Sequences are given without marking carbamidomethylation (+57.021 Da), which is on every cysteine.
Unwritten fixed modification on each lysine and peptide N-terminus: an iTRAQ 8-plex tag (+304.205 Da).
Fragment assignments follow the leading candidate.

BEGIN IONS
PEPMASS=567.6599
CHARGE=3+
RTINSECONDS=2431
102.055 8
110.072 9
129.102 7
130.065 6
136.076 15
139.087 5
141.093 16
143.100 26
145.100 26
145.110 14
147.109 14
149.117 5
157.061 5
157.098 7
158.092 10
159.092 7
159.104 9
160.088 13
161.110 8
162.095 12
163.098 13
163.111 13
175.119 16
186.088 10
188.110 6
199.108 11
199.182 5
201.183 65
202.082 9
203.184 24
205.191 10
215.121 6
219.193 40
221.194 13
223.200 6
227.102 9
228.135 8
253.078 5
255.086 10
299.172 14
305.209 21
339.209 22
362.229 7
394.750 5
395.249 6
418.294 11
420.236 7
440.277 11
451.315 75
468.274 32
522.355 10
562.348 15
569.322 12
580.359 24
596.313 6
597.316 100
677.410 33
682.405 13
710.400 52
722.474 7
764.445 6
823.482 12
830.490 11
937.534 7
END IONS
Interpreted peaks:
597.316  b2
451.315  y1
710.400  b3
677.410  y3
468.274  b1
580.359  y2
339.209  y3(2+)
305.209  intact tag
562.348  y2-H2O
136.076  imm(Y)
682.405  a3
569.322  a2
823.482  b4
199.108  int PE-CO
440.277  a1
227.102  int PE
202.082  int NS
102.055  imm(E)
228.135  int LN
937.534  b5
764.445  y4
Putative peptide: YEILNSPEK (confidence 99%)
PTMs: only the fixed ones
Theoretical neutral mass: 1699.9606 Da
Error: -1.6 ppm
Share of listed intensity explained: 49%
Bonds covered: 8 of 8
Order not shown by the fragments: none

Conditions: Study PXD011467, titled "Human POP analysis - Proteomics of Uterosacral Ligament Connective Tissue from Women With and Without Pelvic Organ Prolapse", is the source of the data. The sample analysed here came from Homo sapiens. Sample details: material: uterosacral ligament connective tissue. The proteins were cleaved with trypsin. Source instrument: Q Exactive.